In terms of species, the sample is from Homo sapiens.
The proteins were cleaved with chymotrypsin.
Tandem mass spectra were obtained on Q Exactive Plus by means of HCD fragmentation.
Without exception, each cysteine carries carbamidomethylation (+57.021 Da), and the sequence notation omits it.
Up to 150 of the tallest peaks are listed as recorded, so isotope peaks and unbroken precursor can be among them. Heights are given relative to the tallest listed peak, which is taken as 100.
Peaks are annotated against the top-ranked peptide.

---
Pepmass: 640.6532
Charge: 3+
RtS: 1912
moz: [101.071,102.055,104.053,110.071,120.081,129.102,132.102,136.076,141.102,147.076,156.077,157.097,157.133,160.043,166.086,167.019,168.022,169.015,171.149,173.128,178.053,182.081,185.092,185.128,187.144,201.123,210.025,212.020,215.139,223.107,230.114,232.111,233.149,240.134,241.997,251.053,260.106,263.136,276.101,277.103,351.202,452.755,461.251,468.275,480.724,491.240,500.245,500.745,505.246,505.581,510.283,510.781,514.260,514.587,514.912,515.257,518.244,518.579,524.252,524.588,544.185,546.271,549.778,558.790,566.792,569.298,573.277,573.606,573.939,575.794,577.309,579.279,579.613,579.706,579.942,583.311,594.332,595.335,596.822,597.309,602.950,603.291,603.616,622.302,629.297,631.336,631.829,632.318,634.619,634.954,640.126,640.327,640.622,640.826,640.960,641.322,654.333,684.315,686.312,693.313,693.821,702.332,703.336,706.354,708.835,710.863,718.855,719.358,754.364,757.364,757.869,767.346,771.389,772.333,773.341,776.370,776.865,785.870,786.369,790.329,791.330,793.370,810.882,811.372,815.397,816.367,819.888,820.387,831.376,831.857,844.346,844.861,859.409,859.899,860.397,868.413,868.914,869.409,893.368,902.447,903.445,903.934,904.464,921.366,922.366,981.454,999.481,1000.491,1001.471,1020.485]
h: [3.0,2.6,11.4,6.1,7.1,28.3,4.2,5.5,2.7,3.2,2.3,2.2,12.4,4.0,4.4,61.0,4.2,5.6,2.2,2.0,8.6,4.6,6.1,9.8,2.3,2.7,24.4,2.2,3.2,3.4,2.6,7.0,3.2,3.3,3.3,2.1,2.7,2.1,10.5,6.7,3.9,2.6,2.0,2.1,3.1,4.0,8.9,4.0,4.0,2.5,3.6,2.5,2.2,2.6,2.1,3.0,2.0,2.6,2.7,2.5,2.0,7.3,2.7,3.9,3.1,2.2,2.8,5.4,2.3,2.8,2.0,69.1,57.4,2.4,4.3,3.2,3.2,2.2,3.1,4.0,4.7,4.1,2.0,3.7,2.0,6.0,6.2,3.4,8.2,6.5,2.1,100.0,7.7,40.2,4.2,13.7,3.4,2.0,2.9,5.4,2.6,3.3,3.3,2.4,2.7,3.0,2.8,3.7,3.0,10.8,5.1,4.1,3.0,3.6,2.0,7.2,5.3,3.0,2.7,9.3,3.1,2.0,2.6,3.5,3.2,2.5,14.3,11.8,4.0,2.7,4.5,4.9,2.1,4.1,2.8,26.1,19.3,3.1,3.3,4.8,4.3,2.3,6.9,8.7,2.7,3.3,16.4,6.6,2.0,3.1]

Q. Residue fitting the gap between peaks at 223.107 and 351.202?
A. Observed difference: 128.095. Matching residue: lysine (K). Residue mass: 128.095.

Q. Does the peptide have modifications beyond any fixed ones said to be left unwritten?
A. The answer is no.

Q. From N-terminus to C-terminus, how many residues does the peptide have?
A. Peptide length = 17 residues.

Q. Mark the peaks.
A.
ion	m/z
Imm-Q	101.071
Imm-E	102.055
Imm-F	120.081
a2	157.133
y1	166.086
b2	185.128
y2	223.107
y4^2	240.134
y3	351.202
y4-18	461.251
y15^3	579.279
y15^3 iso1	579.613
y15^3 iso2	579.942
y10^2	596.822
y11^2	654.333
y12^2	718.855
y12^2 iso1	719.358
y13^2	776.370
y13^2 iso1	776.865
y14-18^2	810.882
y14-17^2	811.372
y14^2	819.888
y14^2 iso1	820.387
y15-18^2	859.409
y15-17^2	859.899
y15-17^2 iso1	860.397
y15^2	868.413
y15^2 iso1	868.914
y15^2 iso2	869.409
y16^2	903.934

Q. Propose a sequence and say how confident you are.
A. LAPSDEDKARQETQKGF (prob. 99%)